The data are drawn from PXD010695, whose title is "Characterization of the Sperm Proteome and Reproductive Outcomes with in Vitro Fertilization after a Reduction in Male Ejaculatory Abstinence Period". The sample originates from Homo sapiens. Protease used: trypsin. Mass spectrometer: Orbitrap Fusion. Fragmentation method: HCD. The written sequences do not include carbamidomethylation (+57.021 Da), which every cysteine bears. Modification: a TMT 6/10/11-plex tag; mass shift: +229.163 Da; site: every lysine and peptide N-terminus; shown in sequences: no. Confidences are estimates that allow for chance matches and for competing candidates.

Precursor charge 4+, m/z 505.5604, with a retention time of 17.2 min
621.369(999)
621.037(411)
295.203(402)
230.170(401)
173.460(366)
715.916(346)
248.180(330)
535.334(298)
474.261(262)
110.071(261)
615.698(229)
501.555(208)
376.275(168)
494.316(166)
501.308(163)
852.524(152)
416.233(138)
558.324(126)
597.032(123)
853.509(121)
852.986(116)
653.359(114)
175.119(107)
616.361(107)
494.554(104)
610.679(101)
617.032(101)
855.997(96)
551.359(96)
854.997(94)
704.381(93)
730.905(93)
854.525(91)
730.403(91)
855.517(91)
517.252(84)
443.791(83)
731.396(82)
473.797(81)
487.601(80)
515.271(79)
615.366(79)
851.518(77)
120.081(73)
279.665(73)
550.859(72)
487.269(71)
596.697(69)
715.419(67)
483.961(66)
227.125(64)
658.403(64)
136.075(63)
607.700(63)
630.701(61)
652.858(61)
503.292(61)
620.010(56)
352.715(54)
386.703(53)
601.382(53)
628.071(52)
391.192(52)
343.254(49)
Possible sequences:
#1 AN[Deamidated]KITITNDKGR, confident, 98%
Backbone bonds with an ion: 9 of 11
Precursor neutral mass: 2018.212 Da
Fragment annotation: y(1) = 175.119; tag ion = 230.170; y(3)++ = 295.203; y(4)++ = 352.715; b(2) = 416.233; b(4)++ = 443.791; b(5)++ = 494.316; precursor-NH3++++ = 501.308; precursor-NH3++++ isotope = 501.555; y(10)+++ = 535.334; b(6)++ = 550.859; b(6)++ isotope = 551.359; y(8)-H2O++ = 558.324; b(10)+++ = 596.697; b(10)+++ isotope = 597.032; b(7)++ = 601.382; b(11)+++ = 615.698; b(8)++ = 658.403; b(9)++ = 715.916